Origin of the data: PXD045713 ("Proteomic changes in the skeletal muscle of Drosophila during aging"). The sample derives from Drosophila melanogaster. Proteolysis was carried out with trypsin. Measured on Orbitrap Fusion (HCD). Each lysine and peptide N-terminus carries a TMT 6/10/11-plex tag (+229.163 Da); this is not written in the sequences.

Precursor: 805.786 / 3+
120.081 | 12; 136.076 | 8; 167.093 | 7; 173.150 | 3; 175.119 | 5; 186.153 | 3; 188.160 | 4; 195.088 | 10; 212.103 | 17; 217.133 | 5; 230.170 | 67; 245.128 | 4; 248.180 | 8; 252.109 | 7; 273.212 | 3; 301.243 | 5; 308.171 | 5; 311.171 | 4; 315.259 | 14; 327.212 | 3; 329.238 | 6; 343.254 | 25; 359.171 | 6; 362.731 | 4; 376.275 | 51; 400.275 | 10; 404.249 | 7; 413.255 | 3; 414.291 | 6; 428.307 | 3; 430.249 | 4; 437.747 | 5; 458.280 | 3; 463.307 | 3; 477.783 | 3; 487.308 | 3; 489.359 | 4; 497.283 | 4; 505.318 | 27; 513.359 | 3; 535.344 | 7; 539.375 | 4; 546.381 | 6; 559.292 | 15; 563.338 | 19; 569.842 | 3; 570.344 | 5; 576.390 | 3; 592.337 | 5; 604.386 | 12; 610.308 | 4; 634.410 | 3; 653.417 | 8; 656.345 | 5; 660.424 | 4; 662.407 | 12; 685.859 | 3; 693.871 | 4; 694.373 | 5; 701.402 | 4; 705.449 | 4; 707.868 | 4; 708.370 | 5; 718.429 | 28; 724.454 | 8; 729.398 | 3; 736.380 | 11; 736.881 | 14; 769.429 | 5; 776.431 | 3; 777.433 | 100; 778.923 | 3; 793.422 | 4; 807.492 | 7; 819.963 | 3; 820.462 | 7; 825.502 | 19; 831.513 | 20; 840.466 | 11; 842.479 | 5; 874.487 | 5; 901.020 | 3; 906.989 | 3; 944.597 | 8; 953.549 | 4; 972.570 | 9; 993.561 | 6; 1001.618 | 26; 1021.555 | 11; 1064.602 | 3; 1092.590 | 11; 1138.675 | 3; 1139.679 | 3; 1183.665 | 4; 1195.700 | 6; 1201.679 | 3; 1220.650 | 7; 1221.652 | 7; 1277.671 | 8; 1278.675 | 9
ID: LGYVDPFAQGHGLLNVEK (confidence 99%)
Intensity explained: 69% | Bonds covered: 17 of 17 | Measured neutral mass: 2414.336 Da | Residues the ladder does not order: none
Matched peaks: Imm-F (120.081) | Imm-Y (136.076) | int(GH-CO) (167.093) | int(GH) (195.088) | int(PF-CO) (217.133) | intact tag (230.170) | int(PF) (245.128) | int(GHG) (252.109) | int(HGL) (308.171) | a1+ (315.259) | b1+ (343.254) | y1+ (376.275) | b2+ (400.275) | y2-H2O+ (487.308) | y2+ (505.318) | a3+ (535.344) | b3+ (563.338) | y8++ (569.842) | y3+ (604.386) | a4+ (634.410) | b4+ (662.407) | y4-NH3+ (701.402) | b11++ (707.868) | b11++ 13C (708.370) | y4+ (718.429) | b12++ (736.380) | b12++ 13C (736.881) | b5+ (777.433) | y13++ (819.963) | y5+ (831.513) | b14-H2O++ (840.466) | b6+ (874.487) | y6+ (944.597) | a7+ (993.561) | y7+ (1001.618) | b7+ (1021.555) | a8+ (1064.602) | b8+ (1092.590) | y8+ (1138.675) | y8+ 13C (1139.679) | y9+ (1195.700) | b9+ (1220.650) | b9+ 13C (1221.652) | b10+ (1277.671) | b10+ 13C (1278.675)